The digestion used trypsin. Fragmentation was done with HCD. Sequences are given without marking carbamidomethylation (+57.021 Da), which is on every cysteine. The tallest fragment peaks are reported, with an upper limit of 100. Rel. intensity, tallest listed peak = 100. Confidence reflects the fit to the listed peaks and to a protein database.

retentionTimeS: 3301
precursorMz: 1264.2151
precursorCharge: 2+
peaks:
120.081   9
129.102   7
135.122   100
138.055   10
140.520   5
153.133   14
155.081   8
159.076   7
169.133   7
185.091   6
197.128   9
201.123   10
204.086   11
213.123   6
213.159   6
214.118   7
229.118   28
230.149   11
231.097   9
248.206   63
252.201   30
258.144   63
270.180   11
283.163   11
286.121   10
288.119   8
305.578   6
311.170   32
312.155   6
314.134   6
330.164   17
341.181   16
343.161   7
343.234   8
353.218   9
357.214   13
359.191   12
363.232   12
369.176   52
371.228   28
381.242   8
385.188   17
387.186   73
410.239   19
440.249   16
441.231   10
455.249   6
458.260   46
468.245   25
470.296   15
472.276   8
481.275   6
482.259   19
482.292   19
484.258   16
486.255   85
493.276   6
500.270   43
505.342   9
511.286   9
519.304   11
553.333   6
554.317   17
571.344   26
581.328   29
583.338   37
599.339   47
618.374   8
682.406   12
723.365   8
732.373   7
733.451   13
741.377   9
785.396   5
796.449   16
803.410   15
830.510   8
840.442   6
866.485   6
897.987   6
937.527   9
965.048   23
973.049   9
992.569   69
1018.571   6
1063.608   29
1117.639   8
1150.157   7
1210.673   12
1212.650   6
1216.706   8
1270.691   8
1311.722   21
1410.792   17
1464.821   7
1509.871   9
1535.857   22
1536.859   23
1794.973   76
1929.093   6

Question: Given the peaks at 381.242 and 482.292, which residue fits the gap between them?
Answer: Gap of 101.050 observed, consistent with residue mass 101.048 for threonine (T).

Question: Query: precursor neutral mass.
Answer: 2526.416 Da, where the mass equals 2 times (m/z − 1.00728).

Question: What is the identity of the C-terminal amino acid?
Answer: K, lysine.

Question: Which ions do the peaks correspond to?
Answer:
120.081  immonium F
135.122  y1-H2O
153.133  y1
155.081  internal-PG
159.076  internal-TG
169.133  internal-PV-CO
197.128  internal-PV
201.123  a2
213.159  internal-VL
214.118  internal-VN
229.118  b2
231.097  internal-ET
248.206  internal-LK[+6.0201]
252.201  y2
258.144  internal-TGV
270.180  internal-GVL
286.121  internal-PGM
288.119  internal-ETG
311.170  internal-PVN
312.155  b3-H2O
330.164  b3
359.191  a4
363.232  y3-H2O
369.176  b4-H2O
371.228  internal-TGVL
381.242  y3
385.188  internal-PGMV
387.186  b4
410.239  internal-PVNV
458.260  a5
468.245  b5-H2O
482.292  y4
484.258  internal-PGMVV
486.255  b5
511.286  internal-PVNVT
571.344  a6
581.328  b6-H2O
583.338  y5
599.339  b6
682.406  y6
733.451  b7
796.449  y7
830.510  b8
866.485  b17++
897.987  y17++
965.048  y18++
973.049  b19++
992.569  y9
1018.571  b10
1063.608  y10
1117.639  b11
1150.157  y22++
1210.673  y11
1216.706  b12
1311.722  y12
1410.792  y13
1464.821  b14
1509.871  y14
1535.857  b15
1536.859  b15 M+1
1794.973  y17
1929.093  y18

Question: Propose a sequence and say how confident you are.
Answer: VETGVLK[+6.0201]PGMVVTFAPVNVTTEVK[+6.0201] (99%)